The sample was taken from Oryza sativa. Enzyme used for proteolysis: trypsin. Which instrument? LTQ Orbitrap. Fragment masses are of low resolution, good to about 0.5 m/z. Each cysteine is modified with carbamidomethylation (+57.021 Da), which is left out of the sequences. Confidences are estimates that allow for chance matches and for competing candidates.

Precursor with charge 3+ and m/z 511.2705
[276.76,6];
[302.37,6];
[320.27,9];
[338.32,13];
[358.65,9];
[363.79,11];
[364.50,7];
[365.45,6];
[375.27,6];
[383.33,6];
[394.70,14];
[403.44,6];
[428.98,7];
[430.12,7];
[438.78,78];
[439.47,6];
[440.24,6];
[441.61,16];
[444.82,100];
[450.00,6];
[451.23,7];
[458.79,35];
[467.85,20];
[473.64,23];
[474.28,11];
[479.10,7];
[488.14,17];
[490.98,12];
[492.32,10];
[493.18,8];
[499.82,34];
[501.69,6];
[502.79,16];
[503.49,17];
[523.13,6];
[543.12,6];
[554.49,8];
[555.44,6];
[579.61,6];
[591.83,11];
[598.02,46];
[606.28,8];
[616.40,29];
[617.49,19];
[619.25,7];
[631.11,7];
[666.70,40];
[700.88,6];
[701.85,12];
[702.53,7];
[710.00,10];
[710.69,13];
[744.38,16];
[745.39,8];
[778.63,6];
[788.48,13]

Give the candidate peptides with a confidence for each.
1. ISHSPEHQGALSLR (0.99)

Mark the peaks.
375.27: y3
488.14: y4
616.40: y6
744.38: y7
441.61: y8++
554.49: y10++
598.02: y11++
666.70: y12++
444.82: y12+++
710.00: y13++
338.32: b3
788.48: b7
394.70: b7++
458.79: b8++
320.27: b3-H2O
745.39: y7 iso1

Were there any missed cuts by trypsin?
None were missed.

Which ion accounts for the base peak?
Assignment for m/z 444.82: y12+++, i.e. the last 12 residues (HSPEHQGALSLR), charge 3+.

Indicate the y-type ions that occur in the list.
y3, y4, y6, y7, y8, y10, y11, y12 and y13.